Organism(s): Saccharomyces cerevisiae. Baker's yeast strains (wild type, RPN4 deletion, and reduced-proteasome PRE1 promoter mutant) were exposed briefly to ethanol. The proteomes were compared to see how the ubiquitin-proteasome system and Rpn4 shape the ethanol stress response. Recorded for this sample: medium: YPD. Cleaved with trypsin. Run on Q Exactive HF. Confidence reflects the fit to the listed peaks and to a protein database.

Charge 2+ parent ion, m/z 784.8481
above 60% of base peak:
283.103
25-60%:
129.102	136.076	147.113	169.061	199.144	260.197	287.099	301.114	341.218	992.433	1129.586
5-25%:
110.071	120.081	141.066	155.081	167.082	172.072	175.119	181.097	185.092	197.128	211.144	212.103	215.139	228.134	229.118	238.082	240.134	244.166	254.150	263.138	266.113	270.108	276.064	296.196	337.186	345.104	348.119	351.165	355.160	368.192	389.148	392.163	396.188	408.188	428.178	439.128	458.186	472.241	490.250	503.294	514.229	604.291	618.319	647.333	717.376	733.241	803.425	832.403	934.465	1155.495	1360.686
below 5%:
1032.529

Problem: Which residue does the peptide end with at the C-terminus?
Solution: That is lysine (K).

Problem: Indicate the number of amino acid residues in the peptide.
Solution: 13 amino acid residues.

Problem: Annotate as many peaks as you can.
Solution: y1+ (147.11), y2+ (260.20), y4+ (490.25), y5+ (604.29), y6+ (717.38), y7+ (832.40), y8+ (992.43), y9+ (1155.50), b3+ (301.11), y1-H2O+ (129.10), y4-H2O+ (472.24), y7-NH3++ (408.19), b2-H2O+ (169.06), b3-H2O+ (283.10), b4-H2O+ (396.19), int(NDD) (345.10), int(C(cam)DL) (389.15), int(YC(cam)D) (439.13), int(DLND) (458.19), immonium Y (136.08)

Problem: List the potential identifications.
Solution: EGNLYC(cam)DLNDDLK 0.99

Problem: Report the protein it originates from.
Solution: Actin-like protein ARP8 (ARP8, Q12386), residues 658 to 670.

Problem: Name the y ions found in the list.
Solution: y1, y2, y4, y5, y6, y7, y8 and y9.